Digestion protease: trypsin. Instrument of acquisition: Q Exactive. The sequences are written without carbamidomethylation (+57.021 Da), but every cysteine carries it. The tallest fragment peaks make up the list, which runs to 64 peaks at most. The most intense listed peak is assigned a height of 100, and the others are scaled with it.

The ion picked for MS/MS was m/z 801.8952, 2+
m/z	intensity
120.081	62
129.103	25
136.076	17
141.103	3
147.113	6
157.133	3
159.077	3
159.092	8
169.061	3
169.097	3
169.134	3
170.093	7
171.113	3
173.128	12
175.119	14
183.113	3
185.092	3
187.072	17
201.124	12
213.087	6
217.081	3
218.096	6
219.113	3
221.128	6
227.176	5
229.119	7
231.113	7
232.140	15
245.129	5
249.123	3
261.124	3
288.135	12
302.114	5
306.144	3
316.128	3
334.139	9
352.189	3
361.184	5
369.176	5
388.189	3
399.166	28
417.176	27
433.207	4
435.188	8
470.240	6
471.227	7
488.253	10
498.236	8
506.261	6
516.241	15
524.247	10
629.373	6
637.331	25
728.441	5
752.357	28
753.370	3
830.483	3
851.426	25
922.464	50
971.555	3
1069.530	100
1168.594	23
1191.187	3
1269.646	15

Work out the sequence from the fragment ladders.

The precursor's neutral mass is 1601.776 Da, given m/z 801.8952 and charge 2+.

Starting from water plus a proton (19.018), the y series reads from the C-terminus:
y1 175.119: +156.101 = R
y2 232.140: +57.021 = G
y3 361.184: +129.044 = E
y4 524.247: +163.063 = Y
y5 637.331: +113.084 = L/I
y? 922.464: +285.133 = possibly E + R, or V + W
y? 1069.530: +147.066 = F
y? 1168.594: +99.064 = V
y? 1269.646: +101.052 = T
Delta (MH+ - last y): 333.14 = possibly F + W

Beginning at a proton (1.007), read the b ions from the N-terminus:
b? 187.072: +186.065 = possibly W, or A + D, or E + G
b? 334.139: +147.067 = F
b? 435.188: +101.049 = T
b? 752.357: +317.169 = an open gap
b? 851.426: +99.069 = V

Joining the ladders at b 752.357 and y 922.464: 71.03 = A
Joining the ladders at b 851.426 and y 637.331: 115.03 = D

Together the steps give [186.065 Da]FTVFAVDLYEGR, with each open stretch written as its mass. L = Leu or Ile.

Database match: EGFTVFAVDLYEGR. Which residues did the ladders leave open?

186.065 = EG (calculated 186.064)
The peptide's calculated mass is 1601.773 Da.

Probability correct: 0.99
Annotated peaks: imm F (120.08); imm Y (136.08); a2 (159.08); b2-H2O (169.06); internal AV (171.11); internal TV-CO (173.13); y1 (175.12); internal TV-H2O (183.11); b2 (187.07); internal TV (201.12); internal FA (219.11); internal FT-CO (221.13); internal DL (229.12); internal FT-H2O (231.11); y2 (232.14); internal FT (249.12); a3 (306.14); b3-H2O (316.13); b3 (334.14); y3 (361.18); b4-H2O (417.18); internal FAVD (433.21); b4 (435.19); b5-H2O (516.24); y4 (524.25); y5 (637.33); b7 (752.36); b8 (851.43); y8 (922.46); y9 (1069.53); y10 (1168.59); y11 (1269.65)